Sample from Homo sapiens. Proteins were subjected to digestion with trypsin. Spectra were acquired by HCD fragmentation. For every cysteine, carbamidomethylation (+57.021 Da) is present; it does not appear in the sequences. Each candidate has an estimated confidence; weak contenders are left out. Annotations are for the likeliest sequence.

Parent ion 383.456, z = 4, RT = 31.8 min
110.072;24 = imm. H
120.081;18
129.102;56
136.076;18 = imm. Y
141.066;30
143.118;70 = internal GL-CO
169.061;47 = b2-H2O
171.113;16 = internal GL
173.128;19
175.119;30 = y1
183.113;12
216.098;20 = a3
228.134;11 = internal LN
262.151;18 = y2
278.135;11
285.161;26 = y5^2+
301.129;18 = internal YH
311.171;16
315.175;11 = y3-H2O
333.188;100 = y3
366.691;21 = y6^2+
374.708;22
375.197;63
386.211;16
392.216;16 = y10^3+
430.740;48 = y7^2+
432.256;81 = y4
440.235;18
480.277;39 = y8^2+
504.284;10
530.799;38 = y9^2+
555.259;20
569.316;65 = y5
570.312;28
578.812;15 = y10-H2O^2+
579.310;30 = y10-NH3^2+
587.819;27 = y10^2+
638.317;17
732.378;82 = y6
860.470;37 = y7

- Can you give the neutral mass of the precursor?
  That works out to 1529.795 Da: (m/z − 1.00728) × 4.

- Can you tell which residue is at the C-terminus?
  R = arginine.

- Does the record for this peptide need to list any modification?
  None to report.

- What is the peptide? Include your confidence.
  #1 EGGLNTVKYHVASR [very strong, 99%]